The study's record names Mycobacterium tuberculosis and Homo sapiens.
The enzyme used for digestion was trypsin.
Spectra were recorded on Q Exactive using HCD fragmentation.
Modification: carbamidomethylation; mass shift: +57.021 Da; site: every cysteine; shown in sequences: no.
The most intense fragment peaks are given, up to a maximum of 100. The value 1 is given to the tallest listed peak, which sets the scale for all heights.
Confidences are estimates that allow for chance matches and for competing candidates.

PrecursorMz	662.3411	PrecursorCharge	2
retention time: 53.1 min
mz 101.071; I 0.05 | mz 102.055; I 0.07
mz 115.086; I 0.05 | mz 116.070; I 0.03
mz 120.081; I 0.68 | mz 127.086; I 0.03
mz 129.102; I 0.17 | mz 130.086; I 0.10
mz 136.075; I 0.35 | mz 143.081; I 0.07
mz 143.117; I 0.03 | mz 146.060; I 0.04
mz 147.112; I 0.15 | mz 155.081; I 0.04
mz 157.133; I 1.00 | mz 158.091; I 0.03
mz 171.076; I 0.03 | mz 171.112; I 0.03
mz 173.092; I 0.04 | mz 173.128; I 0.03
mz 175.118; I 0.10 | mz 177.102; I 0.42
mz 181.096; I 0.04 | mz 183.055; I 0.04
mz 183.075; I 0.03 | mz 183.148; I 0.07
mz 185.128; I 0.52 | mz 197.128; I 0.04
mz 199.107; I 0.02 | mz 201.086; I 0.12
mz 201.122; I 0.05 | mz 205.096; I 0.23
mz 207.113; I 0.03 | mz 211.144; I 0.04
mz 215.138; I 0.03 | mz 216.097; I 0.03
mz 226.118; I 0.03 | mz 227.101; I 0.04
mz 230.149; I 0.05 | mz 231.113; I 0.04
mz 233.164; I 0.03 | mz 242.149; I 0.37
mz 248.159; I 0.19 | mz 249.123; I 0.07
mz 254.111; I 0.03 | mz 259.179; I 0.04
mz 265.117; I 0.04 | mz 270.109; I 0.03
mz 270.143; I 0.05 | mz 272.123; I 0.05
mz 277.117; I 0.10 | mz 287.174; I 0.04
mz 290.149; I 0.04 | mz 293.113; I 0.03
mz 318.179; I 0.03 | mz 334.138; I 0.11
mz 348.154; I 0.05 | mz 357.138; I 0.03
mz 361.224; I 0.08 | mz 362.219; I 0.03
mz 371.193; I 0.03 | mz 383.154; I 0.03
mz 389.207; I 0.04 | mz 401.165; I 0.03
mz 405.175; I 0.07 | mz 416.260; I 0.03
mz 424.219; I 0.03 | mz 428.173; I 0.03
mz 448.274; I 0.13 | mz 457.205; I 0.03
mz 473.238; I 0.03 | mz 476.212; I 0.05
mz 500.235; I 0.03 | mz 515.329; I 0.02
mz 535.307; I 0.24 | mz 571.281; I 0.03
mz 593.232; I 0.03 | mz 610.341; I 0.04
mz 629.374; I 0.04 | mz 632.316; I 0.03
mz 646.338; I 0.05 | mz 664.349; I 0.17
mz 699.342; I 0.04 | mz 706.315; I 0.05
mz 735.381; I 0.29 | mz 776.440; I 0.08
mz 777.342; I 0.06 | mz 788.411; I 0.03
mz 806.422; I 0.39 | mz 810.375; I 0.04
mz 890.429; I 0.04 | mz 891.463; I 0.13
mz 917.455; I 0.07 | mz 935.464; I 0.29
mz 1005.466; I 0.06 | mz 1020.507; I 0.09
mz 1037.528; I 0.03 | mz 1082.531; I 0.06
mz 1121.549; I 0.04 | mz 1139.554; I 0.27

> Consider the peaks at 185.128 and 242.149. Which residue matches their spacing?
Here the gap is 57.021, a match for glycine (G) with its residue mass of 57.021.

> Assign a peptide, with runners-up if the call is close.
ALGFEAAESSLTK
Probability: 0.99

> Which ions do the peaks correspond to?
{"y1": 147.112, "y2": 248.159, "y4": 448.274, "y5": 535.307, "y6": 664.349, "y7": 735.381, "y8": 806.422, "y9": 935.464, "y10": 1082.531, "y11": 1139.554, "b2": 185.128, "b3": 242.149, "y1-H2O": 129.102, "y1-NH3": 130.086, "y2-H2O": 230.149, "y6-H2O": 646.338, "y8-H2O": 788.411, "y9-H2O": 917.455, "y11-H2O": 1121.549, "b6-H2O": 571.281, "a2": 157.133, "internal AA-CO": 115.086, "internal AA": 143.081, "internal LG-CO": 143.117, "internal LG": 171.112, "internal EA-CO": 173.092, "internal SL-CO": 173.128, "internal GF-CO": 177.102, "internal EA-H2O": 183.075, "internal LT-H2O": 197.128, "internal EA": 201.086, "internal SL": 201.122, "internal GF": 205.096, "internal LT": 215.138, "internal FE-CO": 249.123, "internal EAA-H2O": 254.111, "internal EAA": 272.123, "internal FE": 277.117, "internal LGF": 318.179, "internal GFE": 334.138, "internal FEA": 348.154, "internal EAAE": 401.165, "internal GFEA": 405.175, "imm(E)": 102.055, "imm(F)": 120.081}

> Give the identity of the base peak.
Peak at m/z 157.133, assigned a2: the first 2 residues (AL), charge 1+, minus CO.

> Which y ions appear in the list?
y1, y2, y4, y5, y6, y7, y8, y9, y10 and y11.